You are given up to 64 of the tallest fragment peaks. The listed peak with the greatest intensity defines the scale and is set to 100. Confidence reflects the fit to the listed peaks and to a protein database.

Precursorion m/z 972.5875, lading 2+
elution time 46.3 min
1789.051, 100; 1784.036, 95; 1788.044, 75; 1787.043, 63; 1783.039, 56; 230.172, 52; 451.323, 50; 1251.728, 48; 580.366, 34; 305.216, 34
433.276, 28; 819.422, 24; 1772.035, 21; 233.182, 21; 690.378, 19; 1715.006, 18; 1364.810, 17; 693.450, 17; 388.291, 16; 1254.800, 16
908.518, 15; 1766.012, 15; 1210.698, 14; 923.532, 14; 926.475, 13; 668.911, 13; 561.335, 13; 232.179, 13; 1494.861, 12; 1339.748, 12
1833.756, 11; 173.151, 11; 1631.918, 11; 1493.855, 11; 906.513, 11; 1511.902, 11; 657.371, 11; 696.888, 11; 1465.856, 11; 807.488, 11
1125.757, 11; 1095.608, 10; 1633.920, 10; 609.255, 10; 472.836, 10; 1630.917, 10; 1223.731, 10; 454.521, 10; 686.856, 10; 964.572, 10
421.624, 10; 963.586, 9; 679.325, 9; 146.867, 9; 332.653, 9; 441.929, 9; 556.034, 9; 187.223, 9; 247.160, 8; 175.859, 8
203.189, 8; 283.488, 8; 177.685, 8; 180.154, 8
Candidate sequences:
1. [TMTpro]-QQEEK[TMTpro]IEK[TMTpro] (99%)
Calculated mass: 1943.1509 Da
Error: +4.9 ppm
Explained intensity: 30%
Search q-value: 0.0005
Protein match: Tubulin-specific chaperone A (Tbca, P48428)
Location: 32-39
Organism: Mus musculus
Assigned peaks: 305.216 (cleaved tag), 433.276 (b1+), 451.323 (y1+), 561.335 (b2+), 580.366 (y2+), 690.378 (b3+), 693.450 (y3+), 819.422 (b4+), 963.586 (parent-H2O++), 1125.757 (y4+), 1223.731 (a5+), 1251.728 (b5+), 1254.800 (y5+), 1364.810 (b6+), 1465.856 (a7+), 1493.855 (b7+), 1494.861 (b7+ iso1), 1511.902 (y7+)

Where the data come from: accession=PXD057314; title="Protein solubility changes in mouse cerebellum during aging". Origin (species): Mus musculus. Sample conditions: run type: fraction series; material: cerebellum; fraction: 64. The proteins were cleaved with trypsin. Instrument: Orbitrap Exploris 480 (fragmentation by HCD).